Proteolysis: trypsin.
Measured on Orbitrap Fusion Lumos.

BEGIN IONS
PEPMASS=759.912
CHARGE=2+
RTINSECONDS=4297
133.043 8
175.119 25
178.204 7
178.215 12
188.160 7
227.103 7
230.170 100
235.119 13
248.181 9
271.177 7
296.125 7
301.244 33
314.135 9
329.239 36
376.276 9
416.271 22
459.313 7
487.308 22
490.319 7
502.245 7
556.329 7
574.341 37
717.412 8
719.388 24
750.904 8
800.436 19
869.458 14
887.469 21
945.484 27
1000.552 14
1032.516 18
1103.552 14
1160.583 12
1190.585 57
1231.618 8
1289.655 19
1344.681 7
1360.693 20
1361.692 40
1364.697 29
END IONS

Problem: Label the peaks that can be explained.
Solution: y1 at 175.119, y6 at 719.388, y8 at 945.484, y9 at 1032.516, y10 at 1103.552, y11 at 1190.585, b1 at 329.239, b2 at 416.271, b3 at 487.308, b4 at 574.341, b6 at 800.436, b7 at 887.469, b8 at 1000.552, b9 at 1160.583, b10 at 1231.618, y2-NH3 at 271.177, y4-NH3 at 502.245, b4-H2O at 556.329, b7-H2O at 869.458, a1 at 301.244, a3 at 459.313, p-H2O^2+ at 750.904, internal PQ[Deamidated] at 227.103, internal SPQ[Deamidated]-H2O at 296.125, internal SPQ[Deamidated] at 314.135, C(cam) immonium at 133.043, whole tag at 230.170

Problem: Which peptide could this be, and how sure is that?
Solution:
1. [TMT6plex]-VSASPQ[Deamidated]SLC[Carbamidomethyl]ALR	confident

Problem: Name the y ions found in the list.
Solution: y1, y6, y8, y9, y10 and y11.